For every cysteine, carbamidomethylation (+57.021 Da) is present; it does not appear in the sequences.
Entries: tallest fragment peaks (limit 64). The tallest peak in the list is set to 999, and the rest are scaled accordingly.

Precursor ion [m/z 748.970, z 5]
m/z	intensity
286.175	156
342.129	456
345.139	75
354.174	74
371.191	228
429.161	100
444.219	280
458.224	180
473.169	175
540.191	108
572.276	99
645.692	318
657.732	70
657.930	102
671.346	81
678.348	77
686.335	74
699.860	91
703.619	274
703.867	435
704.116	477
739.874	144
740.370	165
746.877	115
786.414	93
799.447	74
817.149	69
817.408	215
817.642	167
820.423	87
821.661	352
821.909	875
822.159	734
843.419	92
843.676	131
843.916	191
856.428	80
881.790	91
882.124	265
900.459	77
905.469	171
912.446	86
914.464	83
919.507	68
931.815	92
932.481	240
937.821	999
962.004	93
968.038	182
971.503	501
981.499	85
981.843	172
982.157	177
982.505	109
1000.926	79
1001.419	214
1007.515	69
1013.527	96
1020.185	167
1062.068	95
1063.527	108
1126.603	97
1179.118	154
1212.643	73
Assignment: LQESPEDMPAGQTPHTVVLFAHNDLVDKVQPGDR (prob. 99%)
Molecular formula: C162H254N46O54S | Theoretical neutral mass: 3739.8264 Da | Backbone bonds with an ion: 17 of 33
Labelled peaks: 342.129 (int PED) | 345.139 (int QES) | 354.174 (int PAGQ) | 371.191 (b3) | 429.161 (int SPED) | 444.219 (y4) | 458.224 (b4) | 473.169 (int PEDM) | 572.276 (y5) | 671.346 (y6) | 678.348 (y12^2) | 746.877 (y13^2) | 786.414 (y21^3) | 799.447 (y7) | 881.790 (y24^3) | 882.124 (y24^3 13C) | 905.469 (y25^3) | 914.464 (y8) | 937.821 (y26^3) | 962.004 (y17^2) | 981.499 (y27^3) | 1013.527 (y9) | 1062.068 (y19^2) | 1179.118 (y21^2)

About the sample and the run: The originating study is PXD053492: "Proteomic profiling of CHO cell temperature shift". Sampled organism(s): Cricetulus griseus. Recorded for this sample: strain: CHO-K1 (monoclonal antibody producing); material: cells; medium: SFM-II; treatment: 37 °C (no shift). Cleaved with trypsin. Precursors were fragmented using HCD; instrument: Orbitrap Eclipse.